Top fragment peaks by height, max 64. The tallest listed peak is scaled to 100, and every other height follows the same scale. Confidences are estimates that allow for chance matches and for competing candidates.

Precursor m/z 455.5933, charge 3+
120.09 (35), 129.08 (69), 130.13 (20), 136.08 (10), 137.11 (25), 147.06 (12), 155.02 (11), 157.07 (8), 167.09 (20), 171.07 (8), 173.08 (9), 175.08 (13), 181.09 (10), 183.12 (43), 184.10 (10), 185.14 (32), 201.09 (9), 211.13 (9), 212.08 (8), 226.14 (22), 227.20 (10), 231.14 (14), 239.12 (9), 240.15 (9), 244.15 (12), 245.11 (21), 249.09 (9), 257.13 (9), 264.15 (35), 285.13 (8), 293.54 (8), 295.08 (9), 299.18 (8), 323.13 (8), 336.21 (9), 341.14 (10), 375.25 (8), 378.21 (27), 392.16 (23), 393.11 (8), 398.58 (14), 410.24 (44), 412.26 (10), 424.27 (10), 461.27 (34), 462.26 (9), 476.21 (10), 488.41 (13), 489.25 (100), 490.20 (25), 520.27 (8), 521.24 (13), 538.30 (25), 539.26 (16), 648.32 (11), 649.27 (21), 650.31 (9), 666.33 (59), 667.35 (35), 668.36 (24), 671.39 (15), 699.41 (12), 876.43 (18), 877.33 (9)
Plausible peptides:
1. R[+10.0083]PPQPIQQPQR[+10.0083] (confidence 99%)
Elemental formula: C46[13C]12H97N13[15N]8O16 | Calculated monoisotopic mass: 1363.7588 Da | Precursor mass error: -0.5 ppm | Explained intensity: 41% | Protein match: Disintegrin and metalloproteinase domain-containing protein 10 (ADAM10, O14672) | Residues: 724-734 | Neutral mass: 1363.758 Da | Residues the ladder does not order: R1-P2
Peak identities: {"157.07": "y2²⁺", "167.09": "y1-H2O", "181.09": "b3²⁺", "185.14": "y1", "245.11": "b4²⁺", "264.15": "b2", "293.54": "b5²⁺", "410.24": "y3", "461.27": "a4", "489.25": "b4", "490.20": "b4 iso1", "520.27": "y4-H2O", "521.24": "y4-NH3", "538.30": "y4", "666.33": "y5", "699.41": "b6", "876.43": "y7", "877.33": "y7 iso1"}

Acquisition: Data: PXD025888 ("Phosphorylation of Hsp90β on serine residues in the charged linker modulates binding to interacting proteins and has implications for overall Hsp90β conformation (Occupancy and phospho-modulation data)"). Biological source: Homo sapiens. MS/MS acquired on Orbitrap Fusion. Fragment masses are of low resolution, good to about 0.5 m/z.